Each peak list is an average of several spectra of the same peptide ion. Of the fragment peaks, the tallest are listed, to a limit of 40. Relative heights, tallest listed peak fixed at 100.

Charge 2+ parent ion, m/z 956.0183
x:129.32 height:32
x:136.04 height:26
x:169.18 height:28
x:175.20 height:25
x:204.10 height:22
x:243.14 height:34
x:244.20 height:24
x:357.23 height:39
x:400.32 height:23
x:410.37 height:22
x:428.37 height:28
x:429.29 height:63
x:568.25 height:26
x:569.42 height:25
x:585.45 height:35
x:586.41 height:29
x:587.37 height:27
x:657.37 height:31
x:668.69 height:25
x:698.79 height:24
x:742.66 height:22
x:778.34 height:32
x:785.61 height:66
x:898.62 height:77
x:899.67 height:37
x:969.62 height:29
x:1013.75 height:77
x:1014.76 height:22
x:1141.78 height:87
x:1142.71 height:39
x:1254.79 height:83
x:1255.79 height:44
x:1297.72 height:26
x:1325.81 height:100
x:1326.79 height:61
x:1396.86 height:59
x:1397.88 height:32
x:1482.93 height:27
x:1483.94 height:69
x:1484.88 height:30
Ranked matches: {"LENASAALQDLSLRPQGK": "99%"}
Modified residues: none | Theoretical neutral mass: 1910.0221 Da | Cleavages seen: 13 of 17 | Order not fixed by the main ion series: L1-E2, S12-L13, P15-Q16, G17-K18
Ion assignments: y2 at 204.10, b2 at 243.14, b3 at 357.23, a4 at 400.32, b4-H2O at 410.37, b4 at 428.37, y4 at 429.29, b6-H2O at 568.25, y5 at 585.45, b6 at 586.41, b7 at 657.37, y14++ at 742.66, y15++ at 778.34, y7 at 785.61, y8 at 898.62, y8 M+1 at 899.67, y9 at 1013.75, y9 M+1 at 1014.76, y10 at 1141.78, y10 M+1 at 1142.71, y11 at 1254.79, y11 M+1 at 1255.79, y12 at 1325.81, y13 at 1396.86, y13 M+1 at 1397.88, b14 at 1482.93, y14 at 1483.94, y14 M+1 at 1484.88

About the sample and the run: The sample material stems from Zea mays. Fragmentation method: HCD. Fragment masses are of low resolution, good to about 0.5 m/z.